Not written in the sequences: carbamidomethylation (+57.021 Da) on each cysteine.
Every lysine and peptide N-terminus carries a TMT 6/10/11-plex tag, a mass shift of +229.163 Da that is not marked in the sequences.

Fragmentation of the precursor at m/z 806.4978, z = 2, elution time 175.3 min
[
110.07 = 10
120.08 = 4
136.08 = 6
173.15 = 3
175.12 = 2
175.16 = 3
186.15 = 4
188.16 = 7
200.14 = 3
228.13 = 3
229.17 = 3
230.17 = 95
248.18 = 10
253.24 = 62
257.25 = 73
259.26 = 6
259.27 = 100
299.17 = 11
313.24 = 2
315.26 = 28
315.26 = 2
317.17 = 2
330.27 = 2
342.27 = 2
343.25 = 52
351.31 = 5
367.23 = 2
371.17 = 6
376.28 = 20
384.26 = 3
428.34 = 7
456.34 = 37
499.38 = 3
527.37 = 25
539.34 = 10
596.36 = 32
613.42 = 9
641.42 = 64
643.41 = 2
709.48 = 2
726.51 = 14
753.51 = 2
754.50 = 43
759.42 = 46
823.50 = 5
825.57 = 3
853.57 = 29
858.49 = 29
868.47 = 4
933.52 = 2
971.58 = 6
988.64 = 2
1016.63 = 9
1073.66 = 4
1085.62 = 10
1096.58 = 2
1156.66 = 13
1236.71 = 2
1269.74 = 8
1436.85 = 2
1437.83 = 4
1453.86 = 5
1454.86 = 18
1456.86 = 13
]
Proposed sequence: LLANIVYGYK
Certainty: secure
Formula: C72[13C]8H128N14[15N]2O18
Calculated monoisotopic mass: 1610.9802 Da
Precursor error: +0.6 ppm
Explained intensity: 62%
Bonds covered: 9 of 9
Protein's organism: Mytilus galloprovincialis
Order not fixed by the main ion series: none
Fragment matches: 136.08 (Y immonium), 200.14 (internal NI-CO), 228.13 (internal NI), 230.17 (whole tag), 299.17 (internal LAN), 315.26 (a1), 343.25 (b1), 376.28 (y1), 428.34 (a2), 456.34 (b2), 499.38 (a3), 527.37 (b3), 539.34 (y2), 596.36 (y3), 613.42 (a4), 641.42 (b4), 726.51 (a5), 754.50 (b5), 759.42 (y4), 825.57 (a6), 853.57 (b6), 858.49 (y5), 971.58 (y6), 988.64 (a7), 1016.63 (b7), 1073.66 (b8), 1085.62 (y7), 1156.66 (y8), 1236.71 (b9), 1269.74 (y9)

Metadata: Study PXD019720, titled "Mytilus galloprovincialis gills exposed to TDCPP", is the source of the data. The analysed material came from Mytilus galloprovincialis. Sample details: run type: fraction series; material: gills; mixed conditions: control, solvent control (acetone) and TDCPP 10 µg/L at 7 and 28 days; extract: high pH reversed-phase peptide fraction; fraction: fraction 8. The protease used was trypsin. Run on LTQ Orbitrap Elite.